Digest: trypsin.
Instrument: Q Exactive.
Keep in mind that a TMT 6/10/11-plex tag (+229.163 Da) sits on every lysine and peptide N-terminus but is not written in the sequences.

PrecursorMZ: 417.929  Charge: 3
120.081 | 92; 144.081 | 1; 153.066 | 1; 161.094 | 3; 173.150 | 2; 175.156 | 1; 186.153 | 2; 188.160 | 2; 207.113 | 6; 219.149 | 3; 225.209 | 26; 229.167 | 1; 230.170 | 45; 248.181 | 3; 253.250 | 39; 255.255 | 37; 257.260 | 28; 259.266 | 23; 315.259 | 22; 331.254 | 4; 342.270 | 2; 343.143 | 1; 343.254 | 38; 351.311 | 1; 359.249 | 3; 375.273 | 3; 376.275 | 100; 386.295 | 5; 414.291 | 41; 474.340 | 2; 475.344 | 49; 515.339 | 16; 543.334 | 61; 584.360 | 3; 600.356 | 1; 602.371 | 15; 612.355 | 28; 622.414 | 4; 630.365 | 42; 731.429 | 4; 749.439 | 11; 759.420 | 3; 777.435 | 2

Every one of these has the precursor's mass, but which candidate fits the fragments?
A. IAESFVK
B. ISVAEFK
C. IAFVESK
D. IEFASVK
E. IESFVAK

A fits best. For the b and y ions, the match counts are 8 for A, 2 for B, 3 for C, 4 for D and 2 for E.

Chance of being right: 99%
Identified fragments: imm. F 120.081, whole tag 230.170, a1 315.259, b1 343.254, y1-NH3 359.249, y1 376.275, a2 386.295, b2 414.291, y2 475.344, a3 515.339, b3 543.334, a4 602.371, b4-H2O 612.355, y3 622.414, b4 630.365, a5 749.439, b5-H2O 759.420, b5 777.435